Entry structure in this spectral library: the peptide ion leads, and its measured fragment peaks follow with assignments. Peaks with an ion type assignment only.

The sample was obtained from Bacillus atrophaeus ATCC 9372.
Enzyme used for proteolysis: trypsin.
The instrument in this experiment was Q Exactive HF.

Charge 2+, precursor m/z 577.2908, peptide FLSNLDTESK
<pre>
84.045  0.04 [imm(E-H2O)]
84.081  0.14 [imm(K-NH3)]
86.097  0.65 [imm(L/I)]
120.081  1.00 [imm(F)]
129.102  0.20 [y1-H2O]
130.086  0.08 [y1-NH3]
147.112  0.14 [y1]
200.139  0.05 [NL-CO internal]
201.122  0.04 [LS internal]
202.082  0.06 [SN internal]
216.135  0.04 [y2-H2O]
228.133  0.04 [NL internal]
233.164  0.93 [a2]
234.143  0.12 [y2]
261.159  0.23 [b2]
345.177  0.04 [y3-H2O]
363.189  0.05 [y3]
464.234  0.16 [y4]
579.261  0.15 [y5]
692.344  0.11 [y6]
806.384  0.11 [y7]
875.412  0.32 [y8-H2O]
893.417  0.72 [y8]
989.455  0.10 [b9-H2O]
1006.497  0.07 [y9]
</pre>
Certainty: 99%

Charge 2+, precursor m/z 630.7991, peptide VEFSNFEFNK
<pre>
87.056  0.04 [imm(N)]
102.055  0.13 [imm(E)]
120.081  0.46 [imm(F)]
129.102  0.19 [y1-H2O]
130.086  0.05 [y1-NH3]
147.113  0.09 [y1]
201.123  1.00 [a2]
202.082  0.04 [SN internal]
207.111  0.07 [FS-CO internal]
229.117  0.81 [b2]
235.106  0.06 [FS internal]
243.144  0.02 [y2-H2O]
244.127  0.06 [y2-NH3]
249.122  0.07 [EF-CO internal]
259.106  0.04 [EF-H2O internal]
261.155  0.19 [y2]
262.119  0.06 [NF internal]
277.118  0.06 [EF internal]
349.150  0.06 [FSN internal]
391.161  0.06 [NFE internal]
408.223  0.29 [y3]
424.184  0.04 [FEF internal]
478.191  0.04 [EFSN internal]
496.218  0.03 [FSNF internal]
519.251  0.04 [y4-H2O]
537.265  0.15 [y4]
684.332  0.15 [y5]
781.349  0.04 [y6-NH3]
798.377  0.18 [y6]
868.387  0.04 [y7-NH3]
885.407  0.37 [y7]
1015.450  0.05 [y8-NH3]
1032.475  0.55 [y8]
1143.514  0.02 [y9-H2O]
</pre>
Certainty: 99%

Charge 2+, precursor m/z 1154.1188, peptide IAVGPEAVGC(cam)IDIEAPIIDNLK
<pre>
185.127  0.10 [b2]
201.087  0.05 [EA internal]
227.102  0.09 [PE internal]
284.122  0.12 [GPE internal]
298.139  0.18 [PEA internal]
341.216  0.04 [b4]
355.159  0.19 [GPEA internal]
374.238  0.15 [y3]
397.207  0.08 [PEAV internal]
439.255  0.07 [PIID internal]
454.228  0.29 [PEAVG internal]
489.266  0.27 [y4]
549.301  0.05 [b6-H2O]
553.295  0.15 [PIIDN internal]
567.313  0.09 [b6]
602.349  0.23 [y5]
610.357  0.06 [a7]
620.340  0.07 [b7-H2O]
638.349  0.27 [b7]
666.381  0.09 [PIIDNL internal]
709.421  0.05 [a8]
719.403  0.05 [b8-H2O]
737.417  0.19 [b8]
795.460  0.08 [y7-NH3]
812.486  0.77 [y7]
883.526  0.40 [y8]
954.464  0.05 [b10]
984.007  0.11 [y18++]
1012.563  0.33 [y9]
1062.047  0.04 [y20++]
1125.650  0.22 [y10]
1182.578  0.04 [b12]
1240.675  0.38 [y11]
1353.761  0.18 [y12]
1424.705  0.06 [b14]
1513.786  0.18 [y13]
1553.770  0.05 [y14-NH3]
1570.810  1.00 [y14]
1669.874  0.30 [y15]
1740.916  0.13 [y16]
</pre>
Certainty: 99%